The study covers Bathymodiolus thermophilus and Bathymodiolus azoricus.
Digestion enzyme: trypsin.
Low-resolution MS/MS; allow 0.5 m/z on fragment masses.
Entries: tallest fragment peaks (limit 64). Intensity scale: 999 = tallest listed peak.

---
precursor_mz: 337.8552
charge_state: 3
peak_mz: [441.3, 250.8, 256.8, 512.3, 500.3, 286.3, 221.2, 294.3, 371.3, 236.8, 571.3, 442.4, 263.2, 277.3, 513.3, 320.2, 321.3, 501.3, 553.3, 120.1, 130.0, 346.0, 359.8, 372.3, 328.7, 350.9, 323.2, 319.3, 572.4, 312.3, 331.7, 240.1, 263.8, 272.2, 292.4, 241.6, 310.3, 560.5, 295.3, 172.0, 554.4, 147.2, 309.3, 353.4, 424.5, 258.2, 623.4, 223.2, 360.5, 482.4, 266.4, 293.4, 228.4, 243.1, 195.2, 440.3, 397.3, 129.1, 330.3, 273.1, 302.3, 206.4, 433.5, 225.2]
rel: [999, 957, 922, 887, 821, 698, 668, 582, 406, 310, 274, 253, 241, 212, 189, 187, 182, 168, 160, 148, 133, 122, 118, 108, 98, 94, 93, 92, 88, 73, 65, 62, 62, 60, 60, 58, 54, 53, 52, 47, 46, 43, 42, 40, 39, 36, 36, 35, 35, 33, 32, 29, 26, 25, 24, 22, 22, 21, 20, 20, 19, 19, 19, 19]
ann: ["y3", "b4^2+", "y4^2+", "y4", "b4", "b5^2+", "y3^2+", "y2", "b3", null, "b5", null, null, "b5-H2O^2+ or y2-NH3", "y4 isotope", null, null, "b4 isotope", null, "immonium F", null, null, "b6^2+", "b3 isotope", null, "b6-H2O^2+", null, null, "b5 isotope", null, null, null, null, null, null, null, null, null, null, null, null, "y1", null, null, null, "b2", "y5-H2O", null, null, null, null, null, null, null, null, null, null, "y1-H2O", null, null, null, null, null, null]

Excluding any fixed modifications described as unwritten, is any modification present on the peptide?
None to report.

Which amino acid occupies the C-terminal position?
Lysine [K].

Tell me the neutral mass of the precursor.
It is 1010.544 Da, since (m/z − 1.00728) × 3 gives that value.

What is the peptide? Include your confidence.
  KELEAFFK (confidence 99%)

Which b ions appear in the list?
b2, b3, b4, b5 and b6.

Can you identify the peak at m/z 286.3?
Peak m/z 286.3 -> b5^2+: the first 5 residues (KELEA), charge 2+.

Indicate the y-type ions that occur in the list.
y1, y2, y3 and y4.

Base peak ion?
The annotation at m/z 441.3 is y3, which stands for the last 3 residues (FFK), charge 1+.